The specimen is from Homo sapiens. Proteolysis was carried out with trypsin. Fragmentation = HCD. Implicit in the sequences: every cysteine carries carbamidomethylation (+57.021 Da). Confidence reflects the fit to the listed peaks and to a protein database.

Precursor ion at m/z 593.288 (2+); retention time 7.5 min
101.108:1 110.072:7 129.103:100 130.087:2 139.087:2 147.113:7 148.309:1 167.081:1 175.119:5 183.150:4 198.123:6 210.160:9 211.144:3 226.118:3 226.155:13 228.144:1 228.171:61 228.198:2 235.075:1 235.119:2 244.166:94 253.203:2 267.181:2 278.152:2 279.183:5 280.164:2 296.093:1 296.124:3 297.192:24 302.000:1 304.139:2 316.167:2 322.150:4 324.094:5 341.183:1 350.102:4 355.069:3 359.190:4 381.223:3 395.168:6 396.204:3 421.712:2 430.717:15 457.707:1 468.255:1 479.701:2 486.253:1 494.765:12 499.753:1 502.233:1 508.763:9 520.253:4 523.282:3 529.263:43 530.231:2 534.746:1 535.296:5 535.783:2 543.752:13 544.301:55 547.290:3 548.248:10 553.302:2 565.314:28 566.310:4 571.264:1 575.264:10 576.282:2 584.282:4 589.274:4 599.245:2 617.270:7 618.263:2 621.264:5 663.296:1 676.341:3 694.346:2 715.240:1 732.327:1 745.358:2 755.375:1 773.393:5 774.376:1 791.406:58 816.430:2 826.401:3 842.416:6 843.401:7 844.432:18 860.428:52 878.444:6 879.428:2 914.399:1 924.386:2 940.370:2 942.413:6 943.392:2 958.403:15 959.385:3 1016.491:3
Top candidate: VKS(+79.97)PEPSHPK
Conf.: 99%
Modifications: phosphorylation on S3; Chemical formula: C49H81N14O18P; Bond coverage: 9 of 9; Protein match: Titin (TTN, Q8WZ42); Neutral mass: 1184.561 Da; Order taken from the database: none
What each peak is: imm. K 101.11, imm. H 110.07, y1-18 129.10, y1-17 130.09, y1 147.11, b2-18 210.16, b2-17 211.14, y2-18 226.16, b2 228.17, internal-HP 235.12, y2 244.17, b3-98 297.19, internal-PSH-18 304.14, internal-PSH 322.15, y3 381.22, b3 395.17, y7(2+) 396.20, y8-98(2+) 430.72, y4 468.26, y8(2+) 479.70, y9-98(2+) 494.77, b5-98 523.28, y9-18(2+) 534.75, y9(2+) 543.75, parent-98(2+) 544.30, y5-18 547.29, internal-PEPSH 548.25, y5 565.31, parent-18(2+) 584.28, b5 621.26, y6-18 676.34, y6 694.35, y7-18 773.39, y7-17 774.38, y7 791.41, b8-98 844.43, y8-98 860.43, b8-18 924.39, b8 942.41, y8 958.40